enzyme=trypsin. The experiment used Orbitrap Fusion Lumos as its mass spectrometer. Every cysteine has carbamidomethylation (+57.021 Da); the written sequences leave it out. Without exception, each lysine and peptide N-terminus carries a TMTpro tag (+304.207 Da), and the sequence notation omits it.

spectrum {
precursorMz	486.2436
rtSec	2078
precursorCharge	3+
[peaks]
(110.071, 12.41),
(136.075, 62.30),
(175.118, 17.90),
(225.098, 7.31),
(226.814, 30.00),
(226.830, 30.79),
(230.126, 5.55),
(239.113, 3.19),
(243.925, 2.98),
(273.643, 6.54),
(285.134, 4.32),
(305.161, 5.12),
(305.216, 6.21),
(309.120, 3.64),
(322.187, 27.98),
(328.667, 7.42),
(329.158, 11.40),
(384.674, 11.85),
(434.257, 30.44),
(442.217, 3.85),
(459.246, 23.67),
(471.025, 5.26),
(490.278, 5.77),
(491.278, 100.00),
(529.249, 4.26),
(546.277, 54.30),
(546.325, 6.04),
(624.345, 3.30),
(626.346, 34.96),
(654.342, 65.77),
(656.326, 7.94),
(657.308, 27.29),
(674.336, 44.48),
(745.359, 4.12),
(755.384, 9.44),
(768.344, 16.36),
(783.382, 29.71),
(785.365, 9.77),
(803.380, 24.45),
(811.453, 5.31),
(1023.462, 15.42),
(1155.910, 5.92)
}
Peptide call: EGYEQSHFR - 99%
Monoisotopic mass: 1455.7067 Da
Precursor mass error: +1.5 ppm
Intensity explained: 83%
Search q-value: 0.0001
Precursor neutral mass: 1455.709 Da
Order not fixed by the main ion series: none
Fragment matches:
175.12: y1
322.19: y2
459.25: y3
230.13: y3++
546.28: y4
273.64: y4++
674.34: y5
803.38: y6
1023.46: y8
434.26: b1
491.28: b2
654.34: b3
783.38: b4
305.16: y2-NH3
442.22: y3-NH3
529.25: y4-NH3
656.33: y5-H2O
657.31: y5-NH3
328.67: y5-H2O++
329.16: y5-NH3++
785.37: y6-H2O
626.35: a3
755.38: a4
225.10: int(SH)
285.13: int(HF)
110.07: immonium H
136.08: immonium Y
305.22: whole tag